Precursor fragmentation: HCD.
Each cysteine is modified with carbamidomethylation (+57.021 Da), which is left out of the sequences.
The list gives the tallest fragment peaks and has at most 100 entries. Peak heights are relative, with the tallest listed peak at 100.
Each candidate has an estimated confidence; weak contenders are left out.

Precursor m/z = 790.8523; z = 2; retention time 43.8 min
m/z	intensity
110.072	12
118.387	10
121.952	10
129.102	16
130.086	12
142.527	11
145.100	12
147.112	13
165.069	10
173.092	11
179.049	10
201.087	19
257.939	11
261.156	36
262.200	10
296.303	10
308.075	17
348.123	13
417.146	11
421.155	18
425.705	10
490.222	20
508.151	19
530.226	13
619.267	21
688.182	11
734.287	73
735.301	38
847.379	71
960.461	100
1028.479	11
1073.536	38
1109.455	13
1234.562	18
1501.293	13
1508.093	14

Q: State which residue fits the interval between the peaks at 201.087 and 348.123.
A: The residue mass of methionine (M) with oxidation is 147.035, which matches the gap of 147.036.

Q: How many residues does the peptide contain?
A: It contains 13 residues.

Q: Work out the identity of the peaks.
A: y8 960.461; y6 734.287; y7 847.379; y9 1073.536; y2 261.156; y5 619.267; y4 490.222; b4 508.151; b2 201.087; int M(ox)CI 421.155; int M(ox)C 308.075; y1-H2O 129.102; y1 147.112; b3 348.123; y1-NH3 130.086; a2 173.092

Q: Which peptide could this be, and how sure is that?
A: AEM(ox)CILIDENDNK (99%)

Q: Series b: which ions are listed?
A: b2, b3 and b4.

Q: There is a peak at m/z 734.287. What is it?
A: At m/z 734.287: y6, corresponding to the last 6 residues (DENDNK), charge 1+.

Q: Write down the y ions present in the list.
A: y1, y2, y4, y5, y6, y7, y8 and y9.